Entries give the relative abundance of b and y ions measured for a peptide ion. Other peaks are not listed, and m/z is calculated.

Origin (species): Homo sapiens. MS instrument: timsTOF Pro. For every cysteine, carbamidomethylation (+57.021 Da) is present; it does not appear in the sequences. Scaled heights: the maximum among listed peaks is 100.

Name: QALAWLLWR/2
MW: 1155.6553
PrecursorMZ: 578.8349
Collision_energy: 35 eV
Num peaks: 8
313.187 70 b3
361.198 37 y2
474.282 41 y3
587.366 49 y4
773.446 100 y5
844.483 69 y6
957.567 55 y7
1028.604 47 y8

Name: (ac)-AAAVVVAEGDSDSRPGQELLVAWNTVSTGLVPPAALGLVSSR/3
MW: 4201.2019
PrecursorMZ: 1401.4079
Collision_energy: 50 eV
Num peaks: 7
753.414 74 b8
947.961 100 b19++
1004.503 56 b20++
1012.495 31 b11
1067.621 41 y11
1279.773 46 y13
1370.655 33 b14

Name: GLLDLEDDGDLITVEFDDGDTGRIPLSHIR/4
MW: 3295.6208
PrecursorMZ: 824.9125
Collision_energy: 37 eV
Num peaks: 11
575.346 50 y10++
661.370 100 y12++
718.884 52 y13++
776.397 38 y14++
849.932 28 y15++
914.453 22 y16++
963.987 43 y17++
1014.511 41 y18++
1043.453 46 b10
1156.537 26 b11
1328.646 44 y24++

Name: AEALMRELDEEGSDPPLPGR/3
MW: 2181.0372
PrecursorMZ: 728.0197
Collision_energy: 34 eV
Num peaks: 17
272.124 59 b3
318.695 59 y6++
329.193 43 y3
539.330 42 y5
636.383 36 y6
644.298 30 b11++
672.350 18 b6
672.809 19 b12++
751.410 20 y7
773.838 31 b14++
833.905 58 y15++
895.463 22 y9
899.425 100 y16++
914.476 23 b8
955.967 35 y17++
1158.546 21 b10
1546.669 30 b14

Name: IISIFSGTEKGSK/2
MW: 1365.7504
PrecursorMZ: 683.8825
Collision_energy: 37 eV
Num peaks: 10
314.207 75 b3
419.261 47 y4
548.304 58 y5
574.360 100 b5
706.373 54 y7
793.405 42 y8
940.473 66 y9
1053.557 21 y10
1133.620 58 b11
1140.589 53 y11

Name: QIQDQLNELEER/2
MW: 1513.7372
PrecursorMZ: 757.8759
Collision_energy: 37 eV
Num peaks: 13
304.162 97 y2
370.208 34 b3
433.204 78 y3
485.235 67 b4
546.288 56 y4
675.331 43 y5
726.378 38 b6
789.374 100 y6
902.458 70 y7
1030.516 57 y8
1145.543 34 y9
1273.602 66 y10
1386.686 7 y11

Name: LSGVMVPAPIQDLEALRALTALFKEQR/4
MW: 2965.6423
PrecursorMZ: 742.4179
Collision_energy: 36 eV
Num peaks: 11
488.254 53 b5
666.891 78 y11++
707.383 26 y5
880.015 64 y15++
891.505 26 y7
1001.558 40 y17++
1058.100 74 y18++
1106.626 100 y19++
1176.674 7 y10
1190.671 36 y21++
1204.175 7 b23++

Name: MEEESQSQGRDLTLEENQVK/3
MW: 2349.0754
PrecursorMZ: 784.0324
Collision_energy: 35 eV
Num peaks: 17
261.090 37 b2
390.133 54 b3
519.176 76 b4
617.325 48 y5
695.799 43 b12++
746.323 51 b13++
746.368 42 y6
808.916 100 y14++
821.298 41 b7
859.452 38 y7
872.945 46 y15++
916.461 49 y16++
960.500 7 y8
980.982 61 y17++
1045.503 35 y18++
1102.492 35 b19++
1110.025 68 y19++